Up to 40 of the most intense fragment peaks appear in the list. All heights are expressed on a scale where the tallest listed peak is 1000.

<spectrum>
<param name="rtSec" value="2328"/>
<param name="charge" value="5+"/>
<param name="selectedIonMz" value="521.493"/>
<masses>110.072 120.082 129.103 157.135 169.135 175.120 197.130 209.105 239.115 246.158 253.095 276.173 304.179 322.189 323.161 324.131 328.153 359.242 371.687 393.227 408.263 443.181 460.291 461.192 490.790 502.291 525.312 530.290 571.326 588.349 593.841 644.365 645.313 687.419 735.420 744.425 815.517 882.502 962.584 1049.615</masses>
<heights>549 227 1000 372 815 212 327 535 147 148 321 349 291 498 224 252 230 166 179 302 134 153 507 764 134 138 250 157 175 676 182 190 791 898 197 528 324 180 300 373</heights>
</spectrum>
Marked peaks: {"110.072": "immonium H", "120.082": "immonium F", "157.135": "a(2)", "169.135": "int(PV-CO)", "175.120": "y(1)", "197.130": "int(PV)", "209.105": "int(HA)", "239.115": "int(TH)", "246.158": "y(2)", "253.095": "int(HD)", "276.173": "int(FK)", "304.179": "b(3)-H2O", "322.189": "b(3)", "323.161": "b(6) 2+", "324.131": "int(AHD)", "359.242": "y(3)", "371.687": "b(7) 2+", "393.227": "b(4)", "408.263": "y(7) 2+", "460.291": "y(4)", "461.192": "int(HAHD)", "502.291": "a(5)", "525.312": "y(9) 2+", "530.290": "b(5)", "571.326": "y(5)-NH3", "588.349": "y(5)", "593.841": "y(10) 2+", "644.365": "y(11) 2+", "645.313": "b(6)", "687.419": "y(6)", "735.420": "y(13)-H2O 2+", "744.425": "y(13) 2+", "815.517": "y(7)", "962.584": "y(8)", "1049.615": "y(9)"}
Hits: {"ALHAHDPVFKSITHSFKVQTLAR": "99%"}
Chemical formula: C119H187N35O31
Monoisotopic mass: 2602.4132 Da
Intensity explained: 88%
Backbone bonds with an ion: 17 of 22

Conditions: The specimen is from Homo sapiens. Note that fragmentation was by HCD.